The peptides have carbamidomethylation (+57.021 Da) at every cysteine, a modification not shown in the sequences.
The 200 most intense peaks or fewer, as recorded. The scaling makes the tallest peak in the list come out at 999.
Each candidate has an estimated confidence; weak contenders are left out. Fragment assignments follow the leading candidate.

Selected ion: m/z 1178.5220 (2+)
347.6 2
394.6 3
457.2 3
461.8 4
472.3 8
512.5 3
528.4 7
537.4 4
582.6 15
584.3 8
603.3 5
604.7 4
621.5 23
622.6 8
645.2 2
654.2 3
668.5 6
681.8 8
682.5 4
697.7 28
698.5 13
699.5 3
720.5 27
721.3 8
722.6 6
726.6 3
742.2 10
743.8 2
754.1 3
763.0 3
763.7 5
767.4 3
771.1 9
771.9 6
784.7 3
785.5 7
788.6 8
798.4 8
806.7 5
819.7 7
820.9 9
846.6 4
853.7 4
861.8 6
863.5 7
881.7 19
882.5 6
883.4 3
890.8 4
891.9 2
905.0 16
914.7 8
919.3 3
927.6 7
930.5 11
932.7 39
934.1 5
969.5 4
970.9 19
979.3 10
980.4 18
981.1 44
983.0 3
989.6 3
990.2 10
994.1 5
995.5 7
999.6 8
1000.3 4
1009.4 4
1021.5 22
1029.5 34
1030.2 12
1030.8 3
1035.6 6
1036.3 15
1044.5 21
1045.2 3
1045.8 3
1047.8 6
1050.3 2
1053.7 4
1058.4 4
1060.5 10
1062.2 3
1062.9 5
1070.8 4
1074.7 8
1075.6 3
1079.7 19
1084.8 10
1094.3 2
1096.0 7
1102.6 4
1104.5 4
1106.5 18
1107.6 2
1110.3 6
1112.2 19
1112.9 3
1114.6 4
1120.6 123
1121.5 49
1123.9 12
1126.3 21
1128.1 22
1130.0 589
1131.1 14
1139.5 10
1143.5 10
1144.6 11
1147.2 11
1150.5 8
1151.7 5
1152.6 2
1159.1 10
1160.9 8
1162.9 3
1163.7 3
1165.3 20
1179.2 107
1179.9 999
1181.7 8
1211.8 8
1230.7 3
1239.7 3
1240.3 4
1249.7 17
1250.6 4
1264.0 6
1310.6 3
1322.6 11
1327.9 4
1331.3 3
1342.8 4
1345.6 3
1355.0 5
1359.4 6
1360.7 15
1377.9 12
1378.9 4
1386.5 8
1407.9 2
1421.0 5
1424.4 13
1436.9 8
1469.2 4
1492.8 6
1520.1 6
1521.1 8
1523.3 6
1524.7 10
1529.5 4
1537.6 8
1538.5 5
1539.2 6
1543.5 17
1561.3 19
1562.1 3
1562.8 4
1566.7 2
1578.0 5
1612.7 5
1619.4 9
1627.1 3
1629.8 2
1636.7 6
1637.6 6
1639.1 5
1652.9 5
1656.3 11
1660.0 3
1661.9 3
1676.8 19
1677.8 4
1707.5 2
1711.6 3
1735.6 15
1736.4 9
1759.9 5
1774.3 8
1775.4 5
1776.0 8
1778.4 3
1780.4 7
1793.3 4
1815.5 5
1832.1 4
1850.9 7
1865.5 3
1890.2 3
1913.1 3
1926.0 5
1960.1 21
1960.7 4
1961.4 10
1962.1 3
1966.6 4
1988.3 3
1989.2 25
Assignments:
m/z 621.5: y5
m/z 622.6: y5 isotope
m/z 697.7: b7
m/z 698.5: b7 isotope
m/z 720.5: y6
m/z 721.3: y6 isotope
m/z 881.7: b9-98
m/z 932.7: y8
m/z 1044.5: y19-98^2+
m/z 1079.7: a10
m/z 1130.0: prec-98^2+
m/z 1249.7: y11
m/z 1250.6: y11 isotope
m/z 1360.7: y12-17
m/z 1676.8: y15-98
m/z 1677.8: y15-98 isotope
m/z 1960.1: y18-98
Top hit: VAKPADDS[Phospho]DQSDDIVVCNISK [95%]
Mods: phosphorylation on S8 | Elemental formula: C93H155N26O41PS | Calculated mass: 2355.0301 Da | Error: -0.3 ppm | Matched intensity: 26% | Bonds covered: 5 of 20 | Source protein: RNA polymerase II transcriptional coactivator KIWI (KIWI, O65154) | Organism: Arabidopsis thaliana

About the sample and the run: Sample: Arabidopsis thaliana. The sample: strain: Columbia-0; genotype: wild type; time: 10 d growth, 5 min treatment; medium: modified Murashige and Skoog liquid medium with 1% sucrose; extract: soluble fraction, phosphopeptides enriched by TiO2; fraction: SCX fraction 8. The measurements were made on LTQ Orbitrap. MS2 resolution: low (0.5 m/z tolerance).